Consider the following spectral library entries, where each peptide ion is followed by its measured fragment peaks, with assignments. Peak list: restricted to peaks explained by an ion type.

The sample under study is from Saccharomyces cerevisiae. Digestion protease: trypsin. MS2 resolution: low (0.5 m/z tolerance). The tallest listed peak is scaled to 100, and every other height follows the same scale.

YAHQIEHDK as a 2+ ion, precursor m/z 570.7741
1) 372.2;19 = b3+
2) 382.2;12 = y3-NH3+
3) 399.2;15 = y3+
4) 453.8;100 = y7++
5) 500.3;18 = b4+
6) 501.3;7 = b4+ isotope
7) 528.3;14 = y4+
8) 613.3;6 = b5+
9) 641.4;26 = y5+
10) 742.4;8 = b6+
11) 752.4;10 = y6-NH3+
12) 769.4;31 = y6+
13) 770.4;8 = y6+ isotope
14) 906.5;11 = y7+
15) 907.5;6 = y7+ isotope
Est. probability: 99%